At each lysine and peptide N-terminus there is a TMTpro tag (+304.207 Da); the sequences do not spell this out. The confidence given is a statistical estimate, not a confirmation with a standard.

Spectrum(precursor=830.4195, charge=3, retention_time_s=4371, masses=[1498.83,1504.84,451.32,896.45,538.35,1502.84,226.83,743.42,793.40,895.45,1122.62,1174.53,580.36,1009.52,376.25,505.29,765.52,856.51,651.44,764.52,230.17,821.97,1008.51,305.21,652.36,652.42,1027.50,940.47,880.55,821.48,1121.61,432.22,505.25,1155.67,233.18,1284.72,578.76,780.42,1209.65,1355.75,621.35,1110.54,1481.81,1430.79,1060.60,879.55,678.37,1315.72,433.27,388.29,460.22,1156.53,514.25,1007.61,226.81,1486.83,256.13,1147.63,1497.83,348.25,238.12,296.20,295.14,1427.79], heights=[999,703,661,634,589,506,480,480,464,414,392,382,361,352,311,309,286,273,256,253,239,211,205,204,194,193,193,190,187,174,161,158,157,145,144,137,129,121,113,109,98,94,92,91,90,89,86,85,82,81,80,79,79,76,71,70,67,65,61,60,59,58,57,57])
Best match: QSTGDFSM(+15.99)PASGFLYEK
Probability correct: 99%
Also possible: none found
Intensity explained: 29%; Measured neutral mass: 2488.237 Da
Peak annotations:
* 238.12 = PAS-H2O internal
* 256.13 = PAS internal
* 305.21 = tag ion
* 433.27 = b1
* 451.32 = y1
* 460.22 = PASGF internal
* 580.36 = y2
* 621.35 = b3
* 678.37 = b4
* 743.42 = y3
* 793.40 = b5
* 856.51 = y4
* 940.47 = b6
* 1027.50 = b7
* 1060.60 = y6
* 1110.54 = b8-CH4SO
* 1147.63 = y7
* 1156.53 = b8-H2O
* 1174.53 = b8
* 1315.72 = y9
Probable co-eluting peptide: AEFQDIISK, 2+, precursor 829.98. Ions: b2 505.29, y2 538.35, y3 651.44, b3 652.36, y4 764.52, b4 780.42, y5 879.55, b5 895.45, y6 1007.61, b7 1121.61

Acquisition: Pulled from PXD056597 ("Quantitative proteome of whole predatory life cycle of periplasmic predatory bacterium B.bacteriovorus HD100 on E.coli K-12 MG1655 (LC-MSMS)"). Sample species: Bdellovibrio bacteriovorus HD100. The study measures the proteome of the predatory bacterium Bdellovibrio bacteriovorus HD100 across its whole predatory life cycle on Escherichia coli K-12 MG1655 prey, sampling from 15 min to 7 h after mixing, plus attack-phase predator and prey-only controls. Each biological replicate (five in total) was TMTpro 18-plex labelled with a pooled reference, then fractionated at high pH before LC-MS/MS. Conditions of this sample: strain: HD100 and K-12 MG1655; material: cell pellet; genotype: wild type; medium: Ca/HEPES buffer. The proteins had been digested by trypsin. Spectra from Orbitrap Fusion Lumos.